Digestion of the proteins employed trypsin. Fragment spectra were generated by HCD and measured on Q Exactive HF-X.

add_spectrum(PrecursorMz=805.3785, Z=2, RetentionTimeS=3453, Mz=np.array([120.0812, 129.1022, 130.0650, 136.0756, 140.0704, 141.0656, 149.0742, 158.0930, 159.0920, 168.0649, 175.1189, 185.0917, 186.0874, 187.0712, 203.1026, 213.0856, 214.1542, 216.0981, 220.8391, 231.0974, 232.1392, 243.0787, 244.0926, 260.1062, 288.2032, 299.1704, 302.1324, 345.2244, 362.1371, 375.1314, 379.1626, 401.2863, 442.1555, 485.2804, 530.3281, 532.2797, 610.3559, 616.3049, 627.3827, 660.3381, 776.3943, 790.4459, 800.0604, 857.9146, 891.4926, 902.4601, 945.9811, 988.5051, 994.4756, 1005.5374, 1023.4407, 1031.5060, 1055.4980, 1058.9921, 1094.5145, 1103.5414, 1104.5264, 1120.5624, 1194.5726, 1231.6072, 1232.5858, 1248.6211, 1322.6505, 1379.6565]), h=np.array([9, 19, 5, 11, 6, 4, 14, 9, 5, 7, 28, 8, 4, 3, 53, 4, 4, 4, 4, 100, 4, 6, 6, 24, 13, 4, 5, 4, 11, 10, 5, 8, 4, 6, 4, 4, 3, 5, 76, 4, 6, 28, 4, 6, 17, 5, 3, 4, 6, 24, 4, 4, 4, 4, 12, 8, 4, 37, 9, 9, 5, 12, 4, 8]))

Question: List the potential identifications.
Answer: TEMQDNTYPEILR
Match confidence: 99%
Also possible: none in contention

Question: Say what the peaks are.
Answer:
y1+: 175.1189
y2+: 288.2032
y3+: 401.2863
y4+: 530.3281
y5+: 627.3827
y6+: 790.4459
y7+: 891.4926
y8+: 1005.5374
y9+: 1120.5624
y10+: 1248.6211
y11+: 1379.6565
b2+: 231.0974
b3+: 362.1371
y1-NH3+: 158.0930
y5-NH3+: 610.3559
y8-NH3+: 988.5051
y9-NH3+: 1103.5414
y10-NH3++: 616.3049
b2-H2O+: 213.0856
a2+: 203.1026
internal-NT: 216.0981
internal-QD: 244.0926
internal-MQ: 260.1062
internal-MQD: 375.1314
internal-NTY: 379.1626
imm Y: 136.0756

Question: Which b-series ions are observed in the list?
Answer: b2 and b3.

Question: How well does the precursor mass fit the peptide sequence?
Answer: The calculated m/z equals 805.3800; accordingly, the error equals -1.8 ppm.

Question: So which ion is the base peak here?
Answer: The signal at m/z 231.0974 corresponds to b2+, namely the first 2 residues (TE), charge 1+.

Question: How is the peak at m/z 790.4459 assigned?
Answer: Assignment for m/z 790.4459: y6+, i.e. the last 6 residues (YPEILR), charge 1+.